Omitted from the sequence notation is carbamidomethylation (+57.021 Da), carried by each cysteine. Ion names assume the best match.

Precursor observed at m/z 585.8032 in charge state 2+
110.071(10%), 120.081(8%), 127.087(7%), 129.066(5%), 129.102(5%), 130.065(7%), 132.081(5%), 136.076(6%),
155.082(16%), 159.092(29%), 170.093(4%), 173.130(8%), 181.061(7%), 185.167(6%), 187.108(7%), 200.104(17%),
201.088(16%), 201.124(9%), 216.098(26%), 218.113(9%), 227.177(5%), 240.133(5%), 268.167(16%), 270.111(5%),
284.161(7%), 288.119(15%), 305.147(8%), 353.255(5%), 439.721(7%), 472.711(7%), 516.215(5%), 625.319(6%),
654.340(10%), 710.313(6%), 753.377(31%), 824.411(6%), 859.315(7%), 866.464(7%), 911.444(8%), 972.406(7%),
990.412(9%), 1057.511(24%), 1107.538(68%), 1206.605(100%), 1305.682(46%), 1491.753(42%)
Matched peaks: 218.113 [y2], 305.147 [y3], 155.082 [b2], 268.167 [b3], 625.319 [b6], 753.377 [b8], 866.464 [b9], 200.104 [y2-H2O], 201.088 [y2-NH3], 288.119 [y3-NH3], 127.087 [a2]
Best match: GPLLEDGALSQA 0.99
PTMs: none
Formula: C50H83N13O19
Explained intensity: 22%
Cleavages seen: 6 of 11
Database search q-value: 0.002
Taxon: Homo sapiens
Neutral mass: 1169.592 Da
Stretches of unproven order: G1-P2, L4-D6, G7-A8, Q11-A12

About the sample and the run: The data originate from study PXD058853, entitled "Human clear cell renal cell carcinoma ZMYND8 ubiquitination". The sample is from Homo sapiens. Experimental condition: strain: HEK293T; material: cell lysate immunoprecipitate; genotype: overexpression of tagged ZMYND8, ubiquitin and SPOP. The proteins had been digested by trypsin. The measurements were made on LTQ Orbitrap Elite. Fragment peaks have been charge-reduced to 1+ wherever their charge could be determined.